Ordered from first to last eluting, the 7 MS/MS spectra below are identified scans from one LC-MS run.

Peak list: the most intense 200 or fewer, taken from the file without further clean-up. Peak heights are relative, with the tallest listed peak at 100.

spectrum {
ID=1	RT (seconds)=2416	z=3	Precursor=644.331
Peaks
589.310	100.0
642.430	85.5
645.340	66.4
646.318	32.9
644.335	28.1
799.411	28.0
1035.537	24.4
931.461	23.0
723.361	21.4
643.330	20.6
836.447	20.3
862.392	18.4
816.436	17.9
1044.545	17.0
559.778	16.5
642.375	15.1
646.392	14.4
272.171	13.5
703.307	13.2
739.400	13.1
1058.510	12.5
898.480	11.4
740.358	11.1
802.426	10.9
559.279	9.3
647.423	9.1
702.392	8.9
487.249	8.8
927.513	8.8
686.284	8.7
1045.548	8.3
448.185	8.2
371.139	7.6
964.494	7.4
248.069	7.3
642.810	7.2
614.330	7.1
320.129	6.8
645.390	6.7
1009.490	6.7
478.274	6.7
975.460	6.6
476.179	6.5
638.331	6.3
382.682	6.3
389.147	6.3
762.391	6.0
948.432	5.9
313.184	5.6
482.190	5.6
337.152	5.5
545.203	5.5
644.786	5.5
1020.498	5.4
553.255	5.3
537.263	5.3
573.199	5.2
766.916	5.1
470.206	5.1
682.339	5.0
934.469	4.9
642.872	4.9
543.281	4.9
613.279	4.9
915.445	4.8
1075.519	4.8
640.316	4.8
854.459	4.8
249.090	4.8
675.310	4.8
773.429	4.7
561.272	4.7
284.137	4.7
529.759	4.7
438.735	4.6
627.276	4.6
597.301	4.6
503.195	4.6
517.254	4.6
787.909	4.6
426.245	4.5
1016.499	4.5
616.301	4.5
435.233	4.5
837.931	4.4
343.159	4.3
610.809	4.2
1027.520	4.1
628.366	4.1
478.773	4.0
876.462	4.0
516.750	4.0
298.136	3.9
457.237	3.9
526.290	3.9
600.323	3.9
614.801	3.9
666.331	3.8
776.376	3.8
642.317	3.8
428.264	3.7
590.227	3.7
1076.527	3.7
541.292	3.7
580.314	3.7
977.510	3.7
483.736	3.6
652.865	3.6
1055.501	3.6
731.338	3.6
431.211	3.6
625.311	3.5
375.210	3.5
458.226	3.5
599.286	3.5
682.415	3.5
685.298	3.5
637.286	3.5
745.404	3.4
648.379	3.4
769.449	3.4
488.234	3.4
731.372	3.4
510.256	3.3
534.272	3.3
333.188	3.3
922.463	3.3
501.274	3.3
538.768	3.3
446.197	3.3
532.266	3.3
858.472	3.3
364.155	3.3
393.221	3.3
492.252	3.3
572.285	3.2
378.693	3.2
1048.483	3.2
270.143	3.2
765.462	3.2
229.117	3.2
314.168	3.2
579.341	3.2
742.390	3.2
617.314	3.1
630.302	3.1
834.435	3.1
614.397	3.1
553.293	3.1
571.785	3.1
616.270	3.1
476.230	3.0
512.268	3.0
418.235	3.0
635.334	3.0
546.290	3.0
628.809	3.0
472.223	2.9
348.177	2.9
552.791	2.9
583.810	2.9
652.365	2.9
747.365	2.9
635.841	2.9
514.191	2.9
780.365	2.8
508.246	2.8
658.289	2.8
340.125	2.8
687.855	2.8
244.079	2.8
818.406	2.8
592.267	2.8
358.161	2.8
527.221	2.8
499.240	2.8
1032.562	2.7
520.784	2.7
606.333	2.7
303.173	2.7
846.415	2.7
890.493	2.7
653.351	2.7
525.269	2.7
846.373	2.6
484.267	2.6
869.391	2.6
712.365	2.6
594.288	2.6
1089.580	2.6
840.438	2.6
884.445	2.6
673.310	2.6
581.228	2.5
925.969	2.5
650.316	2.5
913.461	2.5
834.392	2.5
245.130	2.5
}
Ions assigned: y(5)++ (270.143) | y(6) +L (652.365) | y(7) +S (739.400) | y(8) +H (876.462) | y(8)++ (438.735) | y(9) +T (977.510) | y(12)++ +LLT (652.865) | y(14)++ +DL (766.916) | b(5) (514.191) | b(6) +L (627.276) | b(7) +L (740.358) | b(12)++ (640.316) | y(6)-NH3 (635.334) | y(17)-H2O++ (913.461) | b(13)-H2O++ (687.855) | a(7) (712.365) | parent-H2O+++ (638.331) | parent+++ (644.335)
Interpretation: SSSHDLLLTTHSLFSSAK
Probability: 0.90
Runners-up: n/a

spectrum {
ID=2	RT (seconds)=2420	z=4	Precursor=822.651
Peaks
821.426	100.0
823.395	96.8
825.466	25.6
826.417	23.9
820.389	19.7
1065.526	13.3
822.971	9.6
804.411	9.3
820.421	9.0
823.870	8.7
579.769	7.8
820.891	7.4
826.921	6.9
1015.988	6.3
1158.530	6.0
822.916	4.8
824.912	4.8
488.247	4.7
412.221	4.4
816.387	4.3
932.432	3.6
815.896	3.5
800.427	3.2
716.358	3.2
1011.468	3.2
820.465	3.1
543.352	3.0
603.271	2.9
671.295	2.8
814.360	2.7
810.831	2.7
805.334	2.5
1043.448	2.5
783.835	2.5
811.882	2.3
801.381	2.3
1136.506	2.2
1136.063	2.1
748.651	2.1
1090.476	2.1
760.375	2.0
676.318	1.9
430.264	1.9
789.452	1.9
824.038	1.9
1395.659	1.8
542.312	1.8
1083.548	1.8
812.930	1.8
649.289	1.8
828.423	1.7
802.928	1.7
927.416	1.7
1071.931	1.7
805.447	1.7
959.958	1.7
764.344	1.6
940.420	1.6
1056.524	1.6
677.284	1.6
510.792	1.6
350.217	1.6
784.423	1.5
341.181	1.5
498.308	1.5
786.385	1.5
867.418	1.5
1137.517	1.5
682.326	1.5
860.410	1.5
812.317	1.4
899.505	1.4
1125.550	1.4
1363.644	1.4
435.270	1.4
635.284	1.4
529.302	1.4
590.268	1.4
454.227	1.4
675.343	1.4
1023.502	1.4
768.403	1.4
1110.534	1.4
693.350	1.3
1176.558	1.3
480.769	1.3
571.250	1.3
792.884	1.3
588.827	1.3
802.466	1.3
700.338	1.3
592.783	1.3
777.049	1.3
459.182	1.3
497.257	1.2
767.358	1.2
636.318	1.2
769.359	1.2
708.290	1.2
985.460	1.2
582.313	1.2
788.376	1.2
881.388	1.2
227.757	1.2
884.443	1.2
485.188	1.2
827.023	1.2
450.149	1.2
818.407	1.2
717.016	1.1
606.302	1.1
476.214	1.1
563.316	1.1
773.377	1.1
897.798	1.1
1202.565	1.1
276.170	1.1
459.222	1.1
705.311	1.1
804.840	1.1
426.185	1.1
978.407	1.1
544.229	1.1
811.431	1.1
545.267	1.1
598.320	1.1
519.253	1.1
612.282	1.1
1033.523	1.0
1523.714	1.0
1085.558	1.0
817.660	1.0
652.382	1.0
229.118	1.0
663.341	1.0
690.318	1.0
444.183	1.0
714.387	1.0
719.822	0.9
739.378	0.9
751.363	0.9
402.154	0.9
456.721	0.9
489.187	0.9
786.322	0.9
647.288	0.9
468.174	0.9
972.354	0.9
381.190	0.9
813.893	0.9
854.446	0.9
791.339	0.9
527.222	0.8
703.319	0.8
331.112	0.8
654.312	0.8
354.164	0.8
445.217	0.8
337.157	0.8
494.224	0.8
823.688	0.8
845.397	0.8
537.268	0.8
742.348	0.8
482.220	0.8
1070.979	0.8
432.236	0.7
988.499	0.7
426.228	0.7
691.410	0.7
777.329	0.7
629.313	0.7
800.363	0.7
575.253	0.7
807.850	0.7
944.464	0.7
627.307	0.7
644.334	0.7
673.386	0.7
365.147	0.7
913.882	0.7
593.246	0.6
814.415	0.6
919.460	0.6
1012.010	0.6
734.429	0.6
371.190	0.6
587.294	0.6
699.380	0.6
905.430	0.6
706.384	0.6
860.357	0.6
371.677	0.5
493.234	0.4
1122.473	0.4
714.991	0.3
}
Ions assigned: y(2) +TR (276.170) | y(4) +PD (488.247) | y(5) +D (603.271) | y(6) +L (716.358) | y(7) +E (845.397) | y(8) +S (932.432) | y(10) +PE (1158.530) | y(10)++ (579.769) | b(3) +HLV (350.217) | b(6) +PSE (663.341) | b(19)++ (1015.988) | b(20)++ +V (1065.526) | y(10)-NH3++ (571.250) | b(20)-H2O++ (1056.524)
Interpretation: HLVPSEPSLQSSPAREEGEVPESELDPDTR
Probability: 0.90
Runners-up: n/a

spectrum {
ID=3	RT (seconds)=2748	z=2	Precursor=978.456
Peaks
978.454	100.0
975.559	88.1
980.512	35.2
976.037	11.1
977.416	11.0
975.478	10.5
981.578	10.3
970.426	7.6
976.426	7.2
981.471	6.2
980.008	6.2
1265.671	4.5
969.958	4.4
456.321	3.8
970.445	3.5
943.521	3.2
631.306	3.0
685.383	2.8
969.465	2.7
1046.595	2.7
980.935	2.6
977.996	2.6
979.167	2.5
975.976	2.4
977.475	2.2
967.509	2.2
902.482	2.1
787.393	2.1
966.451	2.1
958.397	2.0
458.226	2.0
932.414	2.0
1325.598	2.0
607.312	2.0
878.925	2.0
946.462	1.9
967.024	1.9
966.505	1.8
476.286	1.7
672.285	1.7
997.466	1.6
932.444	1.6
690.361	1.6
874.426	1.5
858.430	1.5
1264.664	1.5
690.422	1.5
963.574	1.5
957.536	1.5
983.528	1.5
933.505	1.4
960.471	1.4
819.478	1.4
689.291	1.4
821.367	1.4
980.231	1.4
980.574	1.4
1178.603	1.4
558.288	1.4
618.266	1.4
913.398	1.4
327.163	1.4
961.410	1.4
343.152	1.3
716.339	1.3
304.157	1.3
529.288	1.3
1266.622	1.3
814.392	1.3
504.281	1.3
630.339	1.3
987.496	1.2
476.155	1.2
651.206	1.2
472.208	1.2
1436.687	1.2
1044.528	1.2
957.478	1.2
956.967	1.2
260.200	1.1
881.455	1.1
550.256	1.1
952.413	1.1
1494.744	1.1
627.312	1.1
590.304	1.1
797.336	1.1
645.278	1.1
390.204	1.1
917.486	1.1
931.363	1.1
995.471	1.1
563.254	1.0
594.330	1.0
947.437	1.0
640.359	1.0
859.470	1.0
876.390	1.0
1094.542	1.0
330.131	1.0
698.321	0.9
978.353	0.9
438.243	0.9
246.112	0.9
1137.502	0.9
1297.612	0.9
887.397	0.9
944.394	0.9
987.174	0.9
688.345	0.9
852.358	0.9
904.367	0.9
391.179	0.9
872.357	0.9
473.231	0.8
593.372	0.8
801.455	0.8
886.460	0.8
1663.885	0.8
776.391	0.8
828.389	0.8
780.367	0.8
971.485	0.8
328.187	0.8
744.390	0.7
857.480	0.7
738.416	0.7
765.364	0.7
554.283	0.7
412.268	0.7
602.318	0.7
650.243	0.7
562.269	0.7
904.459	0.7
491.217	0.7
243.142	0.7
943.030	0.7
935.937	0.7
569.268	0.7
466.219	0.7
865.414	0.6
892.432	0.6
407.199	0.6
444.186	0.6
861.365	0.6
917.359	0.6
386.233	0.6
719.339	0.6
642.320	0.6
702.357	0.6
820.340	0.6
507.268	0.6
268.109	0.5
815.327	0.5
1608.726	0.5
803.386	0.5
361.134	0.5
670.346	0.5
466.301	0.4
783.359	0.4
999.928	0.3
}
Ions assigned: y(2) +ER (304.157) | y(5) +TPE (631.306) | y(6) +L (744.390) | y(7) +H (881.455) | b(3) +EAE (330.131) | b(8) (861.365) | b(12) (1325.598) | a(12) (1297.612) | parent-H2O++ (969.465) | parent-NH3++ (969.958) | parent++ (978.454)
Interpretation: EAEMGTELVDHLTPEER
Probability: 0.90
Runners-up: n/a
Probably mixed in: SSGEDTIILAGAEYGSGSSR (2+, m/z 978.96): b(4) (361.134) | y(6) (550.256) | b(8) (803.386) | y(9) (913.398) | y(10) (970.426) | b(10) (987.496) | b(11) (1044.528)

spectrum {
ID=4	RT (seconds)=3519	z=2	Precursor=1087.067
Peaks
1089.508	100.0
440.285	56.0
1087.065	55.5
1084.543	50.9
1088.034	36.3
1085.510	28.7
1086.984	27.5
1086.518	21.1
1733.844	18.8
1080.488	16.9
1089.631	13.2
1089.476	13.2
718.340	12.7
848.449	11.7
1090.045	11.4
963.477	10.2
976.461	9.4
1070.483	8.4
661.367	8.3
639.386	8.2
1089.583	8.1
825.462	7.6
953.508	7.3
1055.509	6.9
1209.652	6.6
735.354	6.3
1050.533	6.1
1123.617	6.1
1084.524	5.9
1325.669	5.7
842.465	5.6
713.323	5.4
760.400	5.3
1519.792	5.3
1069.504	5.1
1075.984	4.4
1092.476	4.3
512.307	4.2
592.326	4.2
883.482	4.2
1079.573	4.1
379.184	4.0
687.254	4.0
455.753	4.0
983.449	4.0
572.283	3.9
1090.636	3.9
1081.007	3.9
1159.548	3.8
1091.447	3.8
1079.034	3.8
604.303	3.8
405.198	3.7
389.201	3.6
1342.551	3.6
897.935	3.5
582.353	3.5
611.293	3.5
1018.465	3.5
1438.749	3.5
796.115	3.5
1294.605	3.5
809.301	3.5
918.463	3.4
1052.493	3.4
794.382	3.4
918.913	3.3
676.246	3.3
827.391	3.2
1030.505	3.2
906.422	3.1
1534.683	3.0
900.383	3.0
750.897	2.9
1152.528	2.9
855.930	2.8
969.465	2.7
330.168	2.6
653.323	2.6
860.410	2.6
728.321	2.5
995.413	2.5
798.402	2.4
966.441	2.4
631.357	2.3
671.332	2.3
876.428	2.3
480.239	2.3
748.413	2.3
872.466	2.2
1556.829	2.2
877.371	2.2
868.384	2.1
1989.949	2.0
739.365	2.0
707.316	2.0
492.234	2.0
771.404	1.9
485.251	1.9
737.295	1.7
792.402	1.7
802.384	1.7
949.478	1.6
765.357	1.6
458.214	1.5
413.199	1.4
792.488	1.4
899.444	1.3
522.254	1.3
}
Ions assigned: y(4) (440.285) | y(6) +AA (582.353) | y(7) +G (639.386) | y(8) +W (825.462) | y(9) +Q (953.508) | y(11) +GI (1123.617) | y(13) +DS (1325.669) | y(14) +L (1438.749) | b(7) (735.354) | b(8) +L (848.449) | b(9) +D (963.477) | b(17) (1733.844) | b(7)-NH3 (718.340) | b(11)-H2O (1089.508) | parent++ (1087.065) | int. GIQW (485.251)
Interpretation: TAATNYLLDSGIQWGAAPPVK
Probability: 0.90
Runners-up: n/a

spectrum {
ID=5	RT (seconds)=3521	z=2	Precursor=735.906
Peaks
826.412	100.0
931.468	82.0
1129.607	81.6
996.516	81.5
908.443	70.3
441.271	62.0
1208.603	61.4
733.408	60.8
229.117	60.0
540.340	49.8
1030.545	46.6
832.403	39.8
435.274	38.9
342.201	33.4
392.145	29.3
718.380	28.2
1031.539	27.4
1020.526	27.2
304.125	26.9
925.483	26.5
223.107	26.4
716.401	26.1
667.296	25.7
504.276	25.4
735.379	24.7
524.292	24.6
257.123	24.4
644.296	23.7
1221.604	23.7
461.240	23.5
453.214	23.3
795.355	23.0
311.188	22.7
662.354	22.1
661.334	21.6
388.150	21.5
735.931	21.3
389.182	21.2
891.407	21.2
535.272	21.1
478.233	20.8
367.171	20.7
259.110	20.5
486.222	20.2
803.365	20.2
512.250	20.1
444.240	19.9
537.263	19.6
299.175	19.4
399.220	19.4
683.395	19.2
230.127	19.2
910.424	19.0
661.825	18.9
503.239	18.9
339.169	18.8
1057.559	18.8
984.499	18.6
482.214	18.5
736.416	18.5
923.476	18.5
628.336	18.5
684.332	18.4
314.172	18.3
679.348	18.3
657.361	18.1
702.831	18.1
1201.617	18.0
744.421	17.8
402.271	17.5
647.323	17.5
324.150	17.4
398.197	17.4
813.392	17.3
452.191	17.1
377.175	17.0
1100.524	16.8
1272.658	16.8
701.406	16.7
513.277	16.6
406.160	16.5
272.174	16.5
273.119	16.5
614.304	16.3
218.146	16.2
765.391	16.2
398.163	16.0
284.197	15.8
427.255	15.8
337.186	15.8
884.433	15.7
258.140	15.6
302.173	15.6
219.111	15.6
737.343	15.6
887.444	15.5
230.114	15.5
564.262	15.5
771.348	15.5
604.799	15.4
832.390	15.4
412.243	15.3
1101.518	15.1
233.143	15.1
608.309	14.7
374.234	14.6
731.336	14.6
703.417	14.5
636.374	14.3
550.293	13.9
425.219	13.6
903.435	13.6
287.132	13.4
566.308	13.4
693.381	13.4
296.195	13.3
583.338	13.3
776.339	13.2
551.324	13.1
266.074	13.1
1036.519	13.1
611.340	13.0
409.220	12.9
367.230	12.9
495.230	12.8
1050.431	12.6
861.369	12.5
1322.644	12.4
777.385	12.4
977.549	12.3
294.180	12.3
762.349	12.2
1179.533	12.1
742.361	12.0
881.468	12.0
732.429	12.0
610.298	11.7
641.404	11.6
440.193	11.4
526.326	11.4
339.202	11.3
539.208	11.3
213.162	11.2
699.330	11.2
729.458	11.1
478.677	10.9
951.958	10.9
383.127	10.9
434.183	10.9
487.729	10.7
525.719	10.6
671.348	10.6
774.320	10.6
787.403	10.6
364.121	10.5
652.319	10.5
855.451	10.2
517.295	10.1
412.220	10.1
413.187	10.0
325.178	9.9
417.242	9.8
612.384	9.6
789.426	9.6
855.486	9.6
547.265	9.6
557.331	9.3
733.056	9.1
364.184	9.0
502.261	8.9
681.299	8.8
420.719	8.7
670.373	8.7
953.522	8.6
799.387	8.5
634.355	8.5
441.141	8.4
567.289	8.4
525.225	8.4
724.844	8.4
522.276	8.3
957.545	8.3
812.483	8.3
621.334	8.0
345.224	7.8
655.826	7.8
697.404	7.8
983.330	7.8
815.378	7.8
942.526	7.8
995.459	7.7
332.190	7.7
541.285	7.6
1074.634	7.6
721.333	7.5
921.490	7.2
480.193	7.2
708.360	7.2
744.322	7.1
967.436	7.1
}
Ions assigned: y(4) (402.271) | y(5) +D (517.295) | y(8) +EGE (832.403) | y(9) +V (931.468) | y(10) +V (1030.545) | y(11) +V (1129.607) | b(2) +DL (229.117) | b(3) +I (342.201) | b(4) +V (441.271) | b(5) +V (540.340) | y(6)-H2O (628.336) | y(8)-NH3 (815.378)
Interpretation: DLIVVVEGEDAALK
Probability: 0.90
Runners-up: n/a

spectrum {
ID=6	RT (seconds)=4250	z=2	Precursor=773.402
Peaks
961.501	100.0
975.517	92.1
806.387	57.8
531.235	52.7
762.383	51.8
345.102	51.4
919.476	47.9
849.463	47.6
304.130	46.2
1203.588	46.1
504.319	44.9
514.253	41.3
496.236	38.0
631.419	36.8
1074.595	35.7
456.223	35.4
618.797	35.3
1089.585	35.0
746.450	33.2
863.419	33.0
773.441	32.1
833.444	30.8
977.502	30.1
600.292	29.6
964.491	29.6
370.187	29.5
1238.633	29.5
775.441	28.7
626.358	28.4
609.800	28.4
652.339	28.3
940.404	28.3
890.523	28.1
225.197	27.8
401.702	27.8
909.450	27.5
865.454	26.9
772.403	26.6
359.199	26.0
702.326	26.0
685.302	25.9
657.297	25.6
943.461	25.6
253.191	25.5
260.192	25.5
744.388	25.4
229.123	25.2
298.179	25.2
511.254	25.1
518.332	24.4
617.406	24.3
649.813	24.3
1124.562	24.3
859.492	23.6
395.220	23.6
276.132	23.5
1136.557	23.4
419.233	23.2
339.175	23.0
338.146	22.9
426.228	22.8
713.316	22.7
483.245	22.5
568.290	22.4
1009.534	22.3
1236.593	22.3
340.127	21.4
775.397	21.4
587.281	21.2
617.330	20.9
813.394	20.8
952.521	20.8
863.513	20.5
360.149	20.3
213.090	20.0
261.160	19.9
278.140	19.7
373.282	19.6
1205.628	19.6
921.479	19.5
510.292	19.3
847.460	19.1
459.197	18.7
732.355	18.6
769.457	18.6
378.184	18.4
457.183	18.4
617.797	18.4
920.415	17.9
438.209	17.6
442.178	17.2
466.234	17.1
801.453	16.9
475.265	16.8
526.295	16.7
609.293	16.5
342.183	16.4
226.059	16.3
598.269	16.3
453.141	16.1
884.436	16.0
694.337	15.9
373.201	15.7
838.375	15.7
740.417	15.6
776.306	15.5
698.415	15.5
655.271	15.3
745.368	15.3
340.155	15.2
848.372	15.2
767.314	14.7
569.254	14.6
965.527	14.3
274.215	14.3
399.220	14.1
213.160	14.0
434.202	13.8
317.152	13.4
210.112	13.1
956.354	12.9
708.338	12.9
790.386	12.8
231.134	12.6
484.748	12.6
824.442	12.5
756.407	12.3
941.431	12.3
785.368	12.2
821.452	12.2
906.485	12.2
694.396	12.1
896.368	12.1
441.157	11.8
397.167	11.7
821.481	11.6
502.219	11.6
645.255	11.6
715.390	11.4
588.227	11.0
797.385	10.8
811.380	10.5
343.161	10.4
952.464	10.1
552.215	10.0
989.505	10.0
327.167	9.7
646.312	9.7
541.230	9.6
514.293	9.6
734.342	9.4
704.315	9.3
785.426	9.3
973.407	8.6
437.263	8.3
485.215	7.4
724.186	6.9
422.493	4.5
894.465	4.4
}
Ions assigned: y(2) +NK (261.160) | y(7) (806.387) | y(8) +L (919.476) | y(10) +GL (1089.585) | b(2) +DL (229.123) | b(5) +LDG (514.253) | b(7) +LL (740.417) | b(5)-H2O (496.236)
Interpretation: DLLDGLLLESSENK
Probability: 0.90
Runners-up: n/a

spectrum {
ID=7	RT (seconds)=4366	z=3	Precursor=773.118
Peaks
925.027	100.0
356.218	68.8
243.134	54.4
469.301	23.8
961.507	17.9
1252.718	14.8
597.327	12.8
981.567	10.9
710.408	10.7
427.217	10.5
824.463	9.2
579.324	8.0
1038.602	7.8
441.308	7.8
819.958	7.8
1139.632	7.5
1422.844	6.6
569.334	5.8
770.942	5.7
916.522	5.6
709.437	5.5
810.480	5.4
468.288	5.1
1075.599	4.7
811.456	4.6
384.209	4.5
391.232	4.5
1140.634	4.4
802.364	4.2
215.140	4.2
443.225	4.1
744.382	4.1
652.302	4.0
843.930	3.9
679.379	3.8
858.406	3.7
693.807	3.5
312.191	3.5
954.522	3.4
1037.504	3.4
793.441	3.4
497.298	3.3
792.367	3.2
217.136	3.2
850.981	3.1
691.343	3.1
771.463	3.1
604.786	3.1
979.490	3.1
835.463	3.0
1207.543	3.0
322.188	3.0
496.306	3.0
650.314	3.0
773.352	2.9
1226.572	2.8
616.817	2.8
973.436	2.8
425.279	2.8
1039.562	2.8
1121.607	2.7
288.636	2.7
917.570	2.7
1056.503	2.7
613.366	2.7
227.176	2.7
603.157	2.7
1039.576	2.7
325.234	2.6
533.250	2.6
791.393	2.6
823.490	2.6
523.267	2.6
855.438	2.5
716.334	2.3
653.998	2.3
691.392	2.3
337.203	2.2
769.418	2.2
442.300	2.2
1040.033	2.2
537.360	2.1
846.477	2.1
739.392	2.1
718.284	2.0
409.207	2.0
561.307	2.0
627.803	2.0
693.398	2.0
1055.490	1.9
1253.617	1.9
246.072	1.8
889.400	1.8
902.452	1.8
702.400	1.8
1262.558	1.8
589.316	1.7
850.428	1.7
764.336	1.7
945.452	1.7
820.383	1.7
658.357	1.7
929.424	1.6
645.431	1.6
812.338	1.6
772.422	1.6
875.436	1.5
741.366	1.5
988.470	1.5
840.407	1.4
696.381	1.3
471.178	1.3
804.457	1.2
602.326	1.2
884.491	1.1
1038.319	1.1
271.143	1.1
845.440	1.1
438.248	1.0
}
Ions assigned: y(4) (468.288) | y(6) +LQ (709.437) | y(7) +T (810.480) | y(9) +LD (1038.602) | y(10) +T (1139.632) | y(11) +I (1252.718) | y(13) +GI (1422.844) | y(15)++ +TD (819.958) | y(17)++ +PL (925.027) | y(18)++ +L (981.567) | b(2) +LE (243.134) | b(3) +L (356.218) | b(4) +L (469.301) | y(5)-NH3 (579.324) | y(15)-NH3++ (811.456) | y(17)-NH3++ (916.522) | a(2) (215.140) | a(4) (441.308) | int. LL (227.176) | int. PLT (312.191) | int. IHA (322.188) | int. LPLT (425.279) | int. PLTD (427.217) | int. PLTDGI (597.327) | y(10) isotope (1140.634)
Interpretation: LELLPLTDGIITLDTLQIHAK
Probability: 0.99
Runners-up: n/a

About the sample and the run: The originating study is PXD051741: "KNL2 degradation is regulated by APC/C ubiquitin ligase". The biological source of the sample is Arabidopsis thaliana. GS-tagged KNL2 was affinity-purified on IgG magnetic beads from PSB-D cell extracts, separated by SDS-PAGE, and the gel lanes were sliced and digested in-gel with trypsin. Peptides were run on a C18 nanoLC coupled to a maXis plus UHR-QTOF with DDA and CID. Sample details: extract: IgG bead affinity purification, in-gel tryptic digest. The proteins had been digested by trypsin. Instrument used: maXis.